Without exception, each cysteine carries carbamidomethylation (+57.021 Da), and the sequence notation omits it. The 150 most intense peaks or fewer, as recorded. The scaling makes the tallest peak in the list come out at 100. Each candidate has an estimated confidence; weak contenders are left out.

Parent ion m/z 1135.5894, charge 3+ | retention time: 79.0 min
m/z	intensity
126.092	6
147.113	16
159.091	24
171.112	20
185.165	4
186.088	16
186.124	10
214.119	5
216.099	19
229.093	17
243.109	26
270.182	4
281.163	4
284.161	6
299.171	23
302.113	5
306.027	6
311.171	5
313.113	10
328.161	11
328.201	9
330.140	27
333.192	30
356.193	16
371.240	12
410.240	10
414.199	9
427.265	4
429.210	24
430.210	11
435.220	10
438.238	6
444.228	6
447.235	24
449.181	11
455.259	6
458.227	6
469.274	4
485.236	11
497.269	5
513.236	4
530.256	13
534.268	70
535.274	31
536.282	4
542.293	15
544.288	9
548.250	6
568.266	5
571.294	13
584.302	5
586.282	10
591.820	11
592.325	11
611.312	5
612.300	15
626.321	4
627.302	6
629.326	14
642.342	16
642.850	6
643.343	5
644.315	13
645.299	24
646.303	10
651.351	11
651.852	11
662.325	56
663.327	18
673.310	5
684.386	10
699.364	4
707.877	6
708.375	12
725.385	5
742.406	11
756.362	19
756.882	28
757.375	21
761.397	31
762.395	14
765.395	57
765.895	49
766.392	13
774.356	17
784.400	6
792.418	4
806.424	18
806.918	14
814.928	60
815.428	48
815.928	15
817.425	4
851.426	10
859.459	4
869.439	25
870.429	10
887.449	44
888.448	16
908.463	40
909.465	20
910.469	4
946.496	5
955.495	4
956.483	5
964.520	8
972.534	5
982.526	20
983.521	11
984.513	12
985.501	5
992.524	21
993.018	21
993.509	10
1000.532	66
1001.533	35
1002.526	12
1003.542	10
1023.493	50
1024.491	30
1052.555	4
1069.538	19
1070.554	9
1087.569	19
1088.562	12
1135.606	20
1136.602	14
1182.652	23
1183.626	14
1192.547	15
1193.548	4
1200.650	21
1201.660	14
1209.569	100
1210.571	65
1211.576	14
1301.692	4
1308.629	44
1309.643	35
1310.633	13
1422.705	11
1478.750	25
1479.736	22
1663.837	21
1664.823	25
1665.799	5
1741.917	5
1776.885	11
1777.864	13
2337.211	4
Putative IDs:
- [+42.0106]-KQDATSTIISITNNVIGQGLVWDFVQSNWK - 0.90
Mods: acetylation on the N-terminus
Formula: C153H238N40O48
Precursor mass error: +1.5 ppm
Intensity explained: 79%
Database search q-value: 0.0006
Order not fixed by the main ion series: G17-Q18
Interpreted peaks: y1 at 147.113, immonium W at 159.091, b1 at 171.112, int(GQ) at 186.088, int(NV-CO) at 186.124, int(NV) at 214.119, int(TN) at 216.099, int(NN) at 229.093, int(GQG) at 243.109, int(VIG) at 270.182, b2-H2O at 281.163, b2 at 299.171, int(WD) at 302.113, b6-H2O++ at 328.161, int(TNN) at 330.140, y2 at 333.192, int(IGQG) at 356.193, b3 at 414.199, int(TNNV) at 429.210, int(TNNV) iso1 at 430.210, b8-H2O++ at 435.220, b8++ at 444.228, y3 at 447.235, int(WDF) at 449.181, b4 at 485.236, y4 at 534.268, y4 iso1 at 535.274, y4 iso2 at 536.282, b10++ at 544.288, int(VWDF) at 548.250, b5-H2O at 568.266, b5 at 586.282, b11-H2O++ at 591.820, b11-H2O++ iso1 at 592.325, b12-H2O++ at 642.342, y5-H2O at 644.315, y5-NH3 at 645.299, y5-NH3 iso1 at 646.303, b12++ at 651.351, b12++ iso1 at 651.852, y5 at 662.325, y5 iso1 at 663.327, b6 at 673.310, b13-H2O++ at 699.364, b13++ at 708.375, b7-H2O at 756.362, b14-NH3++ at 756.882, y6 at 761.397, y6 iso1 at 762.395, b14++ at 765.395, b14++ iso1 at 765.895, b14++ iso2 at 766.392, b7 at 774.356, b15-NH3++ at 806.424, b15-NH3++ iso1 at 806.918, b15++ at 814.928, b15++ iso1 at 815.428, b15++ iso2 at 815.928, b8-H2O at 869.439, b8-NH3 at 870.429, b8 at 887.449, b8 iso1 at 888.448, y7 at 908.463, y7 iso1 at 909.465, y7 iso2 at 910.469, b18-NH3++ at 955.495, a9 at 972.534, b9-H2O at 982.526, b9-H2O iso1 at 983.521, b19++ at 992.524, b19++ iso1 at 993.018, b9 at 1000.532, b9 iso1 at 1001.533, y8 at 1023.493, y8 iso1 at 1024.491, b10 at 1087.569, b11-H2O at 1182.652, b11-NH3 at 1183.626, y9-NH3 at 1192.547, y9-NH3 iso1 at 1193.548, b11 at 1200.650, b11 iso1 at 1201.660, y9 at 1209.569, y9 iso1 at 1210.571, y9 iso2 at 1211.576, b12 at 1301.692, y10 at 1308.629, y10 iso1 at 1309.643, y12 at 1478.750, y14 at 1663.837, b16 at 1741.917, y15 at 1776.885

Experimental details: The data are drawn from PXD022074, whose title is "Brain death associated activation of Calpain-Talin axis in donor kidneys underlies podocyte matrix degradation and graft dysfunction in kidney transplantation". Species sampled: Homo sapiens. Experimental condition: run type: fraction series; material: kidney cortex biopsy, pooled; fraction: gel slice 06. Protein cleavage by trypsin. Instrument | Q Exactive HF.